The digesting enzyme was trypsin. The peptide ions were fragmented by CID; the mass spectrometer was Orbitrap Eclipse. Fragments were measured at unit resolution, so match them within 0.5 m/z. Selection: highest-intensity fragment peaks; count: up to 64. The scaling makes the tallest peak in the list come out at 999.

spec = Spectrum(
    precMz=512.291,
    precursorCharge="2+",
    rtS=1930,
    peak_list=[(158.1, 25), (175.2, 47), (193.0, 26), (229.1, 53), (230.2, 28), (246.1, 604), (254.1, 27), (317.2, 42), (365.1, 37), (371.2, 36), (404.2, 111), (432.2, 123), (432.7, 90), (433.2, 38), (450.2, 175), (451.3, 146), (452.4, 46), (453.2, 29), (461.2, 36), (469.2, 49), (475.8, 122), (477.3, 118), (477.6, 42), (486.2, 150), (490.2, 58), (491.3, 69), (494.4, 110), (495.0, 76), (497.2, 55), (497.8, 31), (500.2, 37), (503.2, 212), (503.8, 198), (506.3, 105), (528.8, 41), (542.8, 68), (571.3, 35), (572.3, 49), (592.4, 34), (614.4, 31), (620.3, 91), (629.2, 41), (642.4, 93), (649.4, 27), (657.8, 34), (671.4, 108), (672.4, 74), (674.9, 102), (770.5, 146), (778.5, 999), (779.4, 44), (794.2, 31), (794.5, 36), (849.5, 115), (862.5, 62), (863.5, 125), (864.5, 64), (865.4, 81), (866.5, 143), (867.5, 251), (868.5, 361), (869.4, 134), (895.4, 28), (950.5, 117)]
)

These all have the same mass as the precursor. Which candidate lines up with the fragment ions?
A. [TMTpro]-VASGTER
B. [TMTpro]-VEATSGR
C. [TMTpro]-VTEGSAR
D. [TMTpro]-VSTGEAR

Selected: D, [TMTpro]-VSTGEAR. Series b and y, matched ions: 5 for A, 6 for B, 6 for C and 10 for D.

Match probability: 0.98
Interpreted peaks:
y_1-NH3	158.1
y_1	175.2
y_2-NH3	229.1
y_2	246.1
b_1	404.2
y_4	432.2
b_2	491.3
precursor-H2O²⁺	503.2
b_3	592.4
y_6	620.3
b_4	649.4
b_5	778.5
b_5 iso1	779.4
b_6	849.5